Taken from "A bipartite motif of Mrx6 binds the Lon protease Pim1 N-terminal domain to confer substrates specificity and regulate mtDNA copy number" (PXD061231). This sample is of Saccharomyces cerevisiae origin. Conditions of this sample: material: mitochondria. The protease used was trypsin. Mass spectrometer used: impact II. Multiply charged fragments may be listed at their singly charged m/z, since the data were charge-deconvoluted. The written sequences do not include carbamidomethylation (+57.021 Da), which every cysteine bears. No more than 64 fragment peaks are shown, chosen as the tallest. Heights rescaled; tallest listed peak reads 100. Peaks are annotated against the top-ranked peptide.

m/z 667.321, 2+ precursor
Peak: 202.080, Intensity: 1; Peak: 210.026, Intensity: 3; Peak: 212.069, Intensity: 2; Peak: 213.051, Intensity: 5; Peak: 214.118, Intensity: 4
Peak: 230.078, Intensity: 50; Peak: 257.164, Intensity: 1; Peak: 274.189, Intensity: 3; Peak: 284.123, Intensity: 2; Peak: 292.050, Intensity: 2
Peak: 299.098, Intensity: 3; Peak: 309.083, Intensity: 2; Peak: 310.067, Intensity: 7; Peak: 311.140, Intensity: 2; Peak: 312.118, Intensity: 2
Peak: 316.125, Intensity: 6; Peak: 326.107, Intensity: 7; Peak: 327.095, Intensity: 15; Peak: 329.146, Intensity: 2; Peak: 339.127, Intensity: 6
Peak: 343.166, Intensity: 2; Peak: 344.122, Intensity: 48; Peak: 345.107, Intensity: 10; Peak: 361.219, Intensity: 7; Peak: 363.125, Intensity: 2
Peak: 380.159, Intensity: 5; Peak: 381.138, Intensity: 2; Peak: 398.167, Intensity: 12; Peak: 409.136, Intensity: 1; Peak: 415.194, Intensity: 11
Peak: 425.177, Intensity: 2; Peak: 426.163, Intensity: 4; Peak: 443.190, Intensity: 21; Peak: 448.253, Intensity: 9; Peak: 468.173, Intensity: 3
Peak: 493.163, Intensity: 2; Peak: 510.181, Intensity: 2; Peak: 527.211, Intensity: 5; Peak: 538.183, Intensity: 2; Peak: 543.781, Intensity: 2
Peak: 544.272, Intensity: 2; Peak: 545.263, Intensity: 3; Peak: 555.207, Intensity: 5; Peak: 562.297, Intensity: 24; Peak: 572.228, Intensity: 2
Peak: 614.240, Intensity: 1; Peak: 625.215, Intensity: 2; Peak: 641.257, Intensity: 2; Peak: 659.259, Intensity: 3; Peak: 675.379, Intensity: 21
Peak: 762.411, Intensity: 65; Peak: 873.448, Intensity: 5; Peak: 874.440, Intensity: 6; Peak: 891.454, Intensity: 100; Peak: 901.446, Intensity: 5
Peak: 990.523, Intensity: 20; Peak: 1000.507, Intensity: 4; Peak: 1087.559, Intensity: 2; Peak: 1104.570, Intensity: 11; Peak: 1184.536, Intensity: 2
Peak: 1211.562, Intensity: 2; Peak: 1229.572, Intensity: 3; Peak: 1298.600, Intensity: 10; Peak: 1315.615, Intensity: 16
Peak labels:
  202.080 a2
  212.069 b2-H2O
  213.051 b2-NH3
  214.118 int. NV
  230.078 b2
  257.164 y2-NH3
  274.189 y2
  316.125 a3
  326.107 b3-H2O
  327.095 b3-NH3
  329.146 int. DNV
  344.122 b3
  361.219 y3
  415.194 a4
  425.177 b4-H2O
  426.163 b4-NH3
  443.190 b4
  448.253 y4
  543.781 y10-H2O^2
  544.272 y10-NH3^2
  545.263 y5-NH3
  555.207 b5-NH3
  562.297 y5
  572.228 b5
  641.257 b6-H2O
  659.259 b6
  675.379 y6
  762.411 y7
  873.448 y8-H2O
  891.454 y8
  990.523 y9
  1104.570 y10
Possible identities:
1. NDNVESLNSSVR: 0.99
PTMs: none
Calculated monoisotopic mass: 1332.6270 Da
Explained intensity: 78%
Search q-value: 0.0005
Species: Saccharomyces cerevisiae
Order not shown by the fragments: N1-D2, V11-R12